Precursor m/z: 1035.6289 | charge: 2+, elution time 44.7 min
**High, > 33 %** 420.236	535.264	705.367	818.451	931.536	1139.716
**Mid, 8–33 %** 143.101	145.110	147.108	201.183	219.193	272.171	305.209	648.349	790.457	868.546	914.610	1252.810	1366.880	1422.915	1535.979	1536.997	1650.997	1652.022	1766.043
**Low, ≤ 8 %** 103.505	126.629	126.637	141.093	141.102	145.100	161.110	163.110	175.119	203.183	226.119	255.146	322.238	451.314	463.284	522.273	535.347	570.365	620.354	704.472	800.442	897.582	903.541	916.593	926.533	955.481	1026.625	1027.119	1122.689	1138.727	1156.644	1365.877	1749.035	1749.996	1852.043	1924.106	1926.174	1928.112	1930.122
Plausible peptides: {"(+304.21)-DDLGLLPQPLK(+304.21)PR": "confident"}
Modifications: an iTRAQ 8-plex tag on the N-terminus and an iTRAQ 8-plex tag on K11
Precursor mass error: -1.2 ppm
Share of listed intensity explained: 73%
Backbone bonds with an ion: 10 of 12
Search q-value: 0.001
Explained peaks:
y1	175.119
y2	272.171
y3	704.472
y5	914.610
y7	1139.716
y7++	570.365
y8	1252.810
y9	1365.877
y10	1422.915
y11	1535.979
y12	1650.997
b1	420.236
b2	535.264
b3	648.349
b4	705.367
b5	818.451
b6	931.536
b8	1156.644
y2-NH3	255.146
y5-NH3	897.582
y7-NH3	1122.689
b5-H2O	800.442
a3	620.354
a5	790.457
a6	903.541
precursor-H2O++	1026.625
precursor-NH3++	1027.119
int(PQ)	226.119
tag ion	305.209

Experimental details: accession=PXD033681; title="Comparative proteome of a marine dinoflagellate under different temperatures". organism=Prorocentrum donghaiense. The study asks how temperature changes the proteome of the marine dinoflagellate Prorocentrum donghaiense. Cultures were acclimated semi-continuously at 19, 22, 25 and 28 °C, and two biological replicates per temperature were combined in one iTRAQ 8-plex set that was fractionated before LC-MS/MS. Conditions of this sample: material: cells; medium: K medium in filtered seawater (30 psu); itraq mix: 19, 22, 25 and 28 °C, two biological replicates each. Proteolysis: trypsin. MS instrument: Q Exactive | fragmentation: HCD.